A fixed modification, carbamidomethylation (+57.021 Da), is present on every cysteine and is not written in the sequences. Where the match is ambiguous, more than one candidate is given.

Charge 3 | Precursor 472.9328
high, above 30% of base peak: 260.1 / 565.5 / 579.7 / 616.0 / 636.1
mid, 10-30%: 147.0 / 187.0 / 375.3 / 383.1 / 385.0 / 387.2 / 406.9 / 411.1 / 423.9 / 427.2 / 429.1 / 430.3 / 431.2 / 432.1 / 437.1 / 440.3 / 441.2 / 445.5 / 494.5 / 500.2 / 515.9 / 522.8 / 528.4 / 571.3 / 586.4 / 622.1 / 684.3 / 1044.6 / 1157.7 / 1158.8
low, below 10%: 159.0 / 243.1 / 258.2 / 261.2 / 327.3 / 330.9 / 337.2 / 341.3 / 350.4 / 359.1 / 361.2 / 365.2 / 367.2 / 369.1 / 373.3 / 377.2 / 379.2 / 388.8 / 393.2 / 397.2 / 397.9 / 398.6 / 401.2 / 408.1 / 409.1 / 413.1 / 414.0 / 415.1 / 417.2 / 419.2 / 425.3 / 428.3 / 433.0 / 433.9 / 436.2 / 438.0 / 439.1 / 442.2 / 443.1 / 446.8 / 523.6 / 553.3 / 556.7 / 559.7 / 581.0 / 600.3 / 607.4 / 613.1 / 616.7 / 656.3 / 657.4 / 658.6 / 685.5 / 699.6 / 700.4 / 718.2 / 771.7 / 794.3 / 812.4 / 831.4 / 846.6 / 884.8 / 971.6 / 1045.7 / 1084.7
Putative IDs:
#1 DAAEIAFLRGLIQ	confident, 99%
Elemental formula: C64H105N17O19 | Bonds covered: 11 of 12 | Protein match: Glutamate synthase [NADH] (glt1, Q9C102) | Taxon: Schizosaccharomyces pombe | Observed mass: 1415.777 Da | Residues the ladder does not order: D1-A2
Peak identities: 579.7 = b11²⁺, 636.1 = b12²⁺, 616.0 = y11²⁺, 260.1 = y2, 494.5 = b9²⁺, 147.0 = y1, 423.9 = y7²⁺, 1044.6 = b10, 515.9 = y9²⁺, 1157.7 = b11, 522.8 = b10²⁺, 571.3 = b6, 586.4 = y5, 187.0 = b2, 500.2 = b5, 1158.8 = b11 M+1, 387.2 = b4, 258.2 = b3, 359.1 = a4, 718.2 = b7, 159.0 = a2, 846.6 = y7, 373.3 = y3, 243.1 = y2-NH3, 1045.7 = b10 M+1, 831.4 = b8

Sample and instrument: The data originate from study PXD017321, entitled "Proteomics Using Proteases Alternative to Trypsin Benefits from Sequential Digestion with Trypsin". The sample comes from Schizosaccharomyces pombe OY26. Cells lysed in RIPA with protease inhibitors, short in-gel run on 4-12% Bis-Tris gel, reduction/alkylation, in-gel digestion (AspN or GluC, 16 h), C18 StageTip desalting; nanoLC C18 110 min gradient, Orbitrap Elite, top-20 CID in ion trap. The sample: strain: oy26; material: whole cell lysate; extract: in-gel digest with AspN. Cleaved with Asp-N. Instrument: LTQ Orbitrap Elite, CID. Fragments were measured at unit resolution, so match them within 0.5 m/z.